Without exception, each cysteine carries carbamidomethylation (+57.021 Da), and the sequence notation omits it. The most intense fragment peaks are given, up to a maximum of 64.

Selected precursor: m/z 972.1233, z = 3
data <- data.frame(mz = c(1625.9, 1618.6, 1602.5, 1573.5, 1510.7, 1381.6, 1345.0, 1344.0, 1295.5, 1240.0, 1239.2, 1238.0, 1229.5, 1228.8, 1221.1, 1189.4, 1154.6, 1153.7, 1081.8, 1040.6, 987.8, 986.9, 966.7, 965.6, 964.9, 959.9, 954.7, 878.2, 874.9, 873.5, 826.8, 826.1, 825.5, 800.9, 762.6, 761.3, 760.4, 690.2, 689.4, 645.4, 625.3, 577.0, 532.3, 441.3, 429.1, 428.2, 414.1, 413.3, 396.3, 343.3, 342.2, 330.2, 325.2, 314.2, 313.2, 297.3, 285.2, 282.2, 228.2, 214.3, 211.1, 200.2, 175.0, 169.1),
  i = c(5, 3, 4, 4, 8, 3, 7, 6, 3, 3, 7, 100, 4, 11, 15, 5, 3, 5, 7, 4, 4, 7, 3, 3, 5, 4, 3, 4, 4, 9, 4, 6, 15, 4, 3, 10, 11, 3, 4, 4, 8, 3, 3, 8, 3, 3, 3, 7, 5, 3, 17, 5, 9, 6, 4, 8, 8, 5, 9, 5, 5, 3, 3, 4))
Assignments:
y1 175.0
y12 1381.6
y13 1510.7
y14 1625.9
y20 2+ 1153.7
y22 2+ 1238.0
y22 3+ 825.5
b2 228.2
b3 285.2
b4 342.2
b5 441.3
b13 2+ 645.4
y22-H2O 2+ 1228.8
b2-NH3 211.1
b4-NH3 325.2
a2 200.2
a4 314.2
a5 413.3
Proposed peptide: VQGGVPAGSDEYEDECPHLIALSSLN[Deamidated]R
Match probability: 0.45
Precursor neutral mass: 2913.348 Da

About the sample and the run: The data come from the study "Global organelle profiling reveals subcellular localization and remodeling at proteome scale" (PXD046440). Species listed for the study: Homo sapiens and Human coronavirus OC43. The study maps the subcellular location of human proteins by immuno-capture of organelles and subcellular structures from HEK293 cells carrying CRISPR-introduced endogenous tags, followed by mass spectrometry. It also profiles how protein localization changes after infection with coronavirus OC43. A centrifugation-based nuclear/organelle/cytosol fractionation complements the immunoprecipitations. The sample: strain: HEK293; material: cells. The sample was digested using trypsin. Acquired on Orbitrap Fusion Lumos with HCD. Expect fragment mass errors of up to 0.5 m/z.